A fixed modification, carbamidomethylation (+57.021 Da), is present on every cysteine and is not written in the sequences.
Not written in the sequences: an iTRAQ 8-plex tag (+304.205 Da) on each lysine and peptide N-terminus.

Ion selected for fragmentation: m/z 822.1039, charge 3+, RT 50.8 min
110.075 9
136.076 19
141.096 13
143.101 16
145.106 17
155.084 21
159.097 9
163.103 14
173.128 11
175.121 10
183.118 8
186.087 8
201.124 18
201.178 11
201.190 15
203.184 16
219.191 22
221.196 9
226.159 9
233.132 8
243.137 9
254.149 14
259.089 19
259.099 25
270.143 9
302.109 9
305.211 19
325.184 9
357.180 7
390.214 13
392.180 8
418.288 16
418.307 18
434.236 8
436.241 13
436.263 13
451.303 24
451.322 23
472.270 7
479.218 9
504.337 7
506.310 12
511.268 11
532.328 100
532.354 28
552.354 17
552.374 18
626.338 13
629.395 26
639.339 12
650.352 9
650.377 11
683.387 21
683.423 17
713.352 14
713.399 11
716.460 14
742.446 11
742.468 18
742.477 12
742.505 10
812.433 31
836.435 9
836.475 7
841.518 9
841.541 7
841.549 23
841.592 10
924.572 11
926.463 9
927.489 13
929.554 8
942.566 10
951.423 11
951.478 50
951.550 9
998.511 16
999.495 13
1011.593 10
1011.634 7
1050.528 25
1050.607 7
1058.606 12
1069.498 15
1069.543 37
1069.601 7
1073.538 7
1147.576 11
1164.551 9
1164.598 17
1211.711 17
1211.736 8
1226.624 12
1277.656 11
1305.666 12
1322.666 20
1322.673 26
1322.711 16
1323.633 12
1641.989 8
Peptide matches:
* MTLADDVNLEEFVMTK	very likely
Monoisotopic mass: 2463.2851 Da | Error: +2.0 ppm | Share of listed intensity explained: 14% | Order not fixed by the main ion series: M1-L3, A4-D5, F12-M14
Peaks accounted for: 226.16 -> y1^2; 451.32 -> y1; 552.37 -> y2; 650.38 -> b3; 836.44 -> b5; 929.55 -> y5; 951.48 -> b6; 1050.53 -> b7; 1058.61 -> y6; 1147.58 -> b8-17; 1164.60 -> b8; 1277.66 -> b9
Probable co-eluting peptide: LNPLVTSLSLYDIAGTPGVAADVSHVNTR (4+, m/z 821.95): 175.12 -> y1; 626.34 -> y5; 629.40 -> b3; 742.48 -> b4; 841.55 -> b5; 998.51 -> y9; 1069.54 -> y10

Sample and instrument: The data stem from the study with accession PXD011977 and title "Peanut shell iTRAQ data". The sample was prepared from Arachis hypogaea. Recorded for this sample: run type: fraction series; material: shell; extract: high-pH reversed-phase peptide fraction; itraq channels: mixed treatment conditions. Protease for the digest: trypsin. Run on TripleTOF 5600.